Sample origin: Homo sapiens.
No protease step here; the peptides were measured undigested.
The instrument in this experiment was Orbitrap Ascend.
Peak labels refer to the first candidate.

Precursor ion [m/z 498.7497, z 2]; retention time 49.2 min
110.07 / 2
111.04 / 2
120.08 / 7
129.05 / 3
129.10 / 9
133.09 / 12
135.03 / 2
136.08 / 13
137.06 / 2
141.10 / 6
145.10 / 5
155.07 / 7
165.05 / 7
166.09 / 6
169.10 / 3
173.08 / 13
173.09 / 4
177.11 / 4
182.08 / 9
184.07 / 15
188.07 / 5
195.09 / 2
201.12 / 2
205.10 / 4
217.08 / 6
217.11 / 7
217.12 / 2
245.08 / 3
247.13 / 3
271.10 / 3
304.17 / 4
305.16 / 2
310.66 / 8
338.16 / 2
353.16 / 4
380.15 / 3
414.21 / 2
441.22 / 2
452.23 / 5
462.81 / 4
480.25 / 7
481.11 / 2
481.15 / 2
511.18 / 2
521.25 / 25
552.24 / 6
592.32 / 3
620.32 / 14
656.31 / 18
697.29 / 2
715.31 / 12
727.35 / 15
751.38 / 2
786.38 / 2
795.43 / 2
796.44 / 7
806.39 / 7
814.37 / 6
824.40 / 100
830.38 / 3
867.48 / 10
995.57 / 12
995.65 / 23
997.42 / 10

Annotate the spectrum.
205.10 = y1 +W, 304.17 = y2 +V, 441.22 = y3 +H, 656.31 = y6 +SAG, 727.35 = y7 +A, 824.40 = y8 +P, 173.09 = b2 +AT, 806.39 = y8-H2O, 338.16 = b8-H2O 2+, 145.10 = a2, 353.16 = int(SAGH), 521.25 = int(PASAGH), 110.07 = immonium H

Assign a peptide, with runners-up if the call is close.
ATPASAGHVW [99%]

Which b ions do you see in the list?
b2.

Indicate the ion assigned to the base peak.
At m/z 824.40 the ion is y8, which denotes the last 8 residues (PASAGHVW), charge 1+.

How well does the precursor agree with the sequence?
The m/z should be 498.7485 in theory, so the error is +2.4 ppm.